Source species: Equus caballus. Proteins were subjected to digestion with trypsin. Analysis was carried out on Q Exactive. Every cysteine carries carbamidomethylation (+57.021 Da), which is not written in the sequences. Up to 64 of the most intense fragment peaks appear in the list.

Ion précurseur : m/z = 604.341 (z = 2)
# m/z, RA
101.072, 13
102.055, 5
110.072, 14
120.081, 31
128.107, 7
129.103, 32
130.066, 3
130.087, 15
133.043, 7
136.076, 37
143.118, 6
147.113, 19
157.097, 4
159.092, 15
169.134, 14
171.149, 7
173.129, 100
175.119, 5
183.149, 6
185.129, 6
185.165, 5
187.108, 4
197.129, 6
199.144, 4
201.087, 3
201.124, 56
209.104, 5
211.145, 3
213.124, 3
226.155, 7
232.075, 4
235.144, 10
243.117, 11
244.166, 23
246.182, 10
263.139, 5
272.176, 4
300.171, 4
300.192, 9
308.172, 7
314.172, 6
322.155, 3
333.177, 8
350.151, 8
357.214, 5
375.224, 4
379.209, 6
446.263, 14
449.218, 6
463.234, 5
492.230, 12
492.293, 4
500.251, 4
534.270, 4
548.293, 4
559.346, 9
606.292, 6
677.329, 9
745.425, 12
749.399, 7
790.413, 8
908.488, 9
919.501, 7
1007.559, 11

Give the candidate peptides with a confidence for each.
TVVYWLAEVK (prob. 99%)

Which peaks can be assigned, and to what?
| m/z | ion |
|---|---|
| 147.113 | y(1) |
| 246.182 | y(2) |
| 375.224 | y(3) |
| 446.263 | y(4) |
| 559.346 | y(5) |
| 745.425 | y(6) |
| 908.488 | y(7) |
| 1007.559 | y(8) |
| 201.124 | b(2) |
| 300.192 | b(3) |
| 129.103 | y(1)-H2O |
| 130.087 | y(1)-NH3 |
| 357.214 | y(3)-H2O |
| 173.129 | a(2) |
| 171.149 | int. VV-CO |
| 185.129 | int. LA |
| 199.144 | int. VV |
| 201.087 | int. AE |
| 235.144 | int. VY-CO |
| 263.139 | int. VY |
| 272.176 | int. WL-CO |
| 300.171 | int. WL |
| 314.172 | int. LAE |
| 322.155 | int. YW-CO |
| 350.151 | int. YW |
| 449.218 | int. VYW |
| 463.234 | int. YWL |
| 500.251 | int. WLAE |
| 534.270 | int. YWLA |
| 102.055 | imm E |
| 136.076 | imm Y |
| 159.092 | imm W |

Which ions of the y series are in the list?
y1, y2, y3, y4, y5, y6, y7 and y8.

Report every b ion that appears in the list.
b2 and b3.